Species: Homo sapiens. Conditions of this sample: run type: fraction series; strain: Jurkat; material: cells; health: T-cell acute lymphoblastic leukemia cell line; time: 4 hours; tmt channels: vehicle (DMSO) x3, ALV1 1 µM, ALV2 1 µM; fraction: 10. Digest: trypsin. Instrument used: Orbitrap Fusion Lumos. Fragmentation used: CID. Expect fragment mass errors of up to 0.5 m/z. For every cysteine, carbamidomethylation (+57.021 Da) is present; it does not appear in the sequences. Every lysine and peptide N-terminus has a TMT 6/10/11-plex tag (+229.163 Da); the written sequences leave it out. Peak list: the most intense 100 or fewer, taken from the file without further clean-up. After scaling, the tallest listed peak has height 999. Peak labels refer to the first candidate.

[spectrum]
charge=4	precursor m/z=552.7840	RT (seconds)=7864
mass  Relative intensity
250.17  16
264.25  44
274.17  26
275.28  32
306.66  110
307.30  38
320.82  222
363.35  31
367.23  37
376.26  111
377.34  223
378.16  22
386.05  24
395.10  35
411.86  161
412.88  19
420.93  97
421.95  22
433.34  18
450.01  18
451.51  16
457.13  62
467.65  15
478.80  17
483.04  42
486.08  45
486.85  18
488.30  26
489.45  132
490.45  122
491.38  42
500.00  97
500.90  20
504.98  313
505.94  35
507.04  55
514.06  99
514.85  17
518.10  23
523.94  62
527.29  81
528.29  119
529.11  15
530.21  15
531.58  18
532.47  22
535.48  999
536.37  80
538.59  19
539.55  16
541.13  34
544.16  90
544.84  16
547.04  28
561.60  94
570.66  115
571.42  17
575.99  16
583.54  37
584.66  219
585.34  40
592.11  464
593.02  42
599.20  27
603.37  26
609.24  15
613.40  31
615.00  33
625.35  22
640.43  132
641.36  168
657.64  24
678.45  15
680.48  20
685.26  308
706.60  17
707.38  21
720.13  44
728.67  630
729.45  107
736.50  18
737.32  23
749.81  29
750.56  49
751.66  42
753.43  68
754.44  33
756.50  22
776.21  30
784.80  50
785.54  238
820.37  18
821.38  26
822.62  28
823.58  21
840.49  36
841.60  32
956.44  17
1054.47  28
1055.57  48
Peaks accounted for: y5 = 488.30; y6 = 625.35; y10++ = 535.48; y11++ = 592.11; y12++ = 685.26; y13++ = 728.67; b1 = 367.23; b2 = 527.29; b3 = 640.43; b3++ = 320.82; b4 = 753.43; b4++ = 377.34; b5 = 840.49; b5++ = 420.93; b6++ = 514.06; b7++ = 570.66; y15+++ or b7-H2O++ = 561.60; b4 13C = 754.44
Interpretation: HCILSWLGNCLHANAGR
Chance of being right: 99%
Modified residues: only the fixed ones; Calculated monoisotopic mass: 2207.1043 Da; Mass error: +1.2 ppm; Intensity explained: 48%; Cleavages seen: 9 of 16; Protein match: Ubiquitin conjugation factor E4 A (UBE4A, Q14139); Residues: 397-413; Neutral mass: 2207.107 Da; Residues whose order the peaks leave open: G8-L11, A13-R17